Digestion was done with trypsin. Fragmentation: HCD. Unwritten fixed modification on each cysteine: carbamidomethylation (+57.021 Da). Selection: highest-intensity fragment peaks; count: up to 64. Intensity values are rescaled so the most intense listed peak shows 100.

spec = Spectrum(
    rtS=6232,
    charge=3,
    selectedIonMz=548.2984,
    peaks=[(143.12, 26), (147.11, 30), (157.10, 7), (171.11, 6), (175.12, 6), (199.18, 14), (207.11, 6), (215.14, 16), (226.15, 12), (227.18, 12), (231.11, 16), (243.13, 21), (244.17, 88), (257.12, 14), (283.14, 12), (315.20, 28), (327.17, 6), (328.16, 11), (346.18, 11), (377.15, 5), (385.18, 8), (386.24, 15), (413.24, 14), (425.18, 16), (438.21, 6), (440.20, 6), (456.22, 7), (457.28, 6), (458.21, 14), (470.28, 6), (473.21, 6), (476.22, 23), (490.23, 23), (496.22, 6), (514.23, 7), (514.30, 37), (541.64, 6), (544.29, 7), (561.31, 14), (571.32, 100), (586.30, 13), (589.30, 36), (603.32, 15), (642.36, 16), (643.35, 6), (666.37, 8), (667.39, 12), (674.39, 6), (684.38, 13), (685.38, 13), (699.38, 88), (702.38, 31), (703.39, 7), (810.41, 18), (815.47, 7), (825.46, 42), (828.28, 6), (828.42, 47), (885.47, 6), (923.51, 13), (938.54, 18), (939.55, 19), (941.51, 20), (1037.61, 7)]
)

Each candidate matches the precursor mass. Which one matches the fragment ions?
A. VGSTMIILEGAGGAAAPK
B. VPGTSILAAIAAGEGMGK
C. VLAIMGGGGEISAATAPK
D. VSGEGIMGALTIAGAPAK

Final answer: A, VGSTMIILEGAGGAAAPK. Matches (b and y ions) = 16 for A, 1 for B, 5 for C and 4 for D.

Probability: 0.99
Fragment ions:
571.32 y7
699.38 y9
244.17 y2
828.42 y10
514.30 y6
589.30 b6
702.38 b7
147.11 y1
315.20 y3
476.22 b5
243.13 internal-LE
941.51 y11
810.41 y10-H2O
215.14 internal-LE-CO
642.36 y8
386.24 y4
199.18 internal-II-CO
458.21 b5-H2O
561.31 a6
257.12 internal-AGGA
413.24 internal-ILEG
684.38 b7-H2O
226.15 y2-H2O
227.18 internal-II
346.18 internal-TMI
157.10 b2
815.47 b8
457.28 y5
674.39 a7
327.17 b4-H2O
377.15 internal-GSTM